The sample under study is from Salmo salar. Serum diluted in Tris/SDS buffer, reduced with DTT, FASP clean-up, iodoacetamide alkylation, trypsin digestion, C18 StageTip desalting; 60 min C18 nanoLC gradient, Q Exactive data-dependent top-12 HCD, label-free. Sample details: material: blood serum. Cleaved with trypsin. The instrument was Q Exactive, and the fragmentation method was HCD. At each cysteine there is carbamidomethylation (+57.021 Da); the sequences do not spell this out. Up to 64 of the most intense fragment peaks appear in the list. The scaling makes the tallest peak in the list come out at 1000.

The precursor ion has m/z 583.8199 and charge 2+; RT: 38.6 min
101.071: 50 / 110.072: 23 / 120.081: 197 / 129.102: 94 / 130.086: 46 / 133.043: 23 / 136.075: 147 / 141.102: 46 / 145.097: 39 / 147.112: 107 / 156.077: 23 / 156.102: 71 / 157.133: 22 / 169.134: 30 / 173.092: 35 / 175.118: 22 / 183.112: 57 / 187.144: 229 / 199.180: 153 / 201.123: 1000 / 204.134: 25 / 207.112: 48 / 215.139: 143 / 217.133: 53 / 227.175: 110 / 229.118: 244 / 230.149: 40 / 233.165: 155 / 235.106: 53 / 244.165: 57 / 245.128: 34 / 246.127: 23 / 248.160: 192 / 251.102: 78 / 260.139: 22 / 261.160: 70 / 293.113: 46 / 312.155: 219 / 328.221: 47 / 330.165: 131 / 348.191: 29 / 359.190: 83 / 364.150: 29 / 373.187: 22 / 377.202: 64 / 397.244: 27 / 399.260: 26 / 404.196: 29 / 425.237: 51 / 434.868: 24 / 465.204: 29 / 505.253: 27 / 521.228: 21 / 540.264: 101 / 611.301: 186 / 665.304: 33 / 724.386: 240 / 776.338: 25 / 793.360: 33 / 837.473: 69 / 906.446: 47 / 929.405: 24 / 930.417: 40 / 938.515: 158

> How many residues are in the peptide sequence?
Length: 10 residues.

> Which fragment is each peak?
147.11 -> y1; 248.16 -> y2; 377.20 -> y3; 540.26 -> y4; 611.30 -> y5; 724.39 -> y6; 837.47 -> y7; 938.52 -> y8; 229.12 -> b2; 330.17 -> b3; 129.10 -> y1-18; 130.09 -> y1-17; 230.15 -> y2-18; 359.19 -> y3-18; 312.16 -> b3-18; 425.24 -> b4-18; 201.12 -> a2; 187.14 -> int(IT-28); 199.18 -> int(LL-28); 207.11 -> int(AY-28); 215.14 -> int(IT); 227.18 -> int(LL); 235.11 -> int(AY); 293.11 -> int(YE); 328.22 -> int(ITL); 348.19 -> int(LAY); 364.15 -> int(AYE); 399.26 -> int(TLLA); 136.08 -> imm(Y)

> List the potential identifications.
DITLLAYETK
Estimated probability: 99%
Apparently also in the isolation window: LFLQNFCPK (2+), giving 244.17 -> y2; 261.16 -> b2; 404.20 -> y3; 665.30 -> y5; 793.36 -> y6; 906.45 -> y7